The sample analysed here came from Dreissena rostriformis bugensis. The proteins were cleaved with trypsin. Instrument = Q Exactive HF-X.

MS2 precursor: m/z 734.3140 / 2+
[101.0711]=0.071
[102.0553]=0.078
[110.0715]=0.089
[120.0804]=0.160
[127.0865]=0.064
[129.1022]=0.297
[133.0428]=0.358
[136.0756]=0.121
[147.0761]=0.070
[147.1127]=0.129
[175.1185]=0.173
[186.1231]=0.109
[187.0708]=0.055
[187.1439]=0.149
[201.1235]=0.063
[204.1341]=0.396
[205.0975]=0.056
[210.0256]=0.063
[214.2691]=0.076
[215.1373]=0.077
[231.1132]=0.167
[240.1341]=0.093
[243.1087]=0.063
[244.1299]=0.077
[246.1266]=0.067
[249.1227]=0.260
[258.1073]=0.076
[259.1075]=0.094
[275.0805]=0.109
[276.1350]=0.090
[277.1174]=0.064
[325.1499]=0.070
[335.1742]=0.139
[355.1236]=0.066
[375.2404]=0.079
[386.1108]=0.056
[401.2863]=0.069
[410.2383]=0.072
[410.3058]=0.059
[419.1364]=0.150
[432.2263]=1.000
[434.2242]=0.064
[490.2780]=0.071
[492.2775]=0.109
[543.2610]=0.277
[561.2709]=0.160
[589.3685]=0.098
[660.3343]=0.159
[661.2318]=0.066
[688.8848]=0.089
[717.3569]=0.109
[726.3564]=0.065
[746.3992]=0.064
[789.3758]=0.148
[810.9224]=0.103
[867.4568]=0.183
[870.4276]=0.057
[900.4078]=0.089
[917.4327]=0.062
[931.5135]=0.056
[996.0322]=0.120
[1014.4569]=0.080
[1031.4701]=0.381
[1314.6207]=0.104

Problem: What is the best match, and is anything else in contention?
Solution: EFC[+57.0215]NQEVEPMGK
Match confidence: 99%

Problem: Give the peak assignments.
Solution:
147.1127,y1
204.1341,y2
335.1742,y3
432.2263,y4
561.2709,y5
660.3343,y6
789.3758,y7
917.4327,y8
1031.4701,y9
277.1174,b2
129.1022,y1-18
186.1231,y2-18
543.2610,y5-18
900.4078,y8-17
1014.4569,y9-17
259.1075,b2-18
419.1364,b3-18
661.2318,b5-18
102.0553,a1
249.1227,a2
243.1087,NQ internal
258.1073,QE internal
275.0805,C[+57.0215]N internal
101.0711,immonium Q
120.0804,immonium F
133.0428,immonium C(cam)

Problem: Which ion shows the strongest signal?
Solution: The identity of the m/z 432.2263 peak is y4: the last 4 residues (PMGK), charge 1+.

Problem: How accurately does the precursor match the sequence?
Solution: Calc. m/z 734.3158, error -2.4 ppm.

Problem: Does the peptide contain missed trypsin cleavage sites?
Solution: No missed cleavages.